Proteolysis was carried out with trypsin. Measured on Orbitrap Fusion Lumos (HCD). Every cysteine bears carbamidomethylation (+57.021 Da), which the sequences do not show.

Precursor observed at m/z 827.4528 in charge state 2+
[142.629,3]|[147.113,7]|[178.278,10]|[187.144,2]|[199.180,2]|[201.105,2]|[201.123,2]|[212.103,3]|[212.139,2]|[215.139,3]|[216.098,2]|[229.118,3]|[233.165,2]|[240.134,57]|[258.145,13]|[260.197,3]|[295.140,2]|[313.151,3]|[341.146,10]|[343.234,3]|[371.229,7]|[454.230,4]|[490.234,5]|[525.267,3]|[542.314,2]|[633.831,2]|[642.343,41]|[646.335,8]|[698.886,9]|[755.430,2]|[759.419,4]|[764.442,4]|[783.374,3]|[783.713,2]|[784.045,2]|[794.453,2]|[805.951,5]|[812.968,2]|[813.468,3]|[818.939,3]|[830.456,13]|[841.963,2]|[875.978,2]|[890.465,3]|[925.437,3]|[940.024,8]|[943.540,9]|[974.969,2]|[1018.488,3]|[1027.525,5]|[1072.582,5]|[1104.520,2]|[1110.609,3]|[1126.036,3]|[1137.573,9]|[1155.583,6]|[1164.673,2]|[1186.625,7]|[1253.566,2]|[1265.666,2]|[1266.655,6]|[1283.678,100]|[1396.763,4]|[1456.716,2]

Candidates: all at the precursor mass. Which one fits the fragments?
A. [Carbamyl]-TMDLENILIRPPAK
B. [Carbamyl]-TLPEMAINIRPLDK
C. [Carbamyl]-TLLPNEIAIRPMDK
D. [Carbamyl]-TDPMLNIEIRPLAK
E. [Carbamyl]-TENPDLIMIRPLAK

C ([Carbamyl]-TLLPNEIAIRPMDK). b and y ions that find a matching peak: 2 for A, 5 for B, 16 for C, 2 for D and 2 for E.

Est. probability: 90%
Ions assigned: 1283.678 y11, 240.134 b2-18, 642.343 y11^2, 258.145 b2, 830.456 y7, 341.146 int. PNE, 943.540 y8, 698.886 y12^2, 646.335 y5, 371.229 b3, 1186.625 y10, 147.113 y1, 1266.655 y11-17, 490.234 y4, 1072.582 y9, 454.230 int. LPNE, 759.419 y6, 1396.763 y12, 818.939 parent-17^2, 212.103 int. PN, 525.267 int. PNEIA, 343.234 a3, 633.831 y11-17^2, 755.430 y13^2, 1164.673 b10, 1265.666 y11-18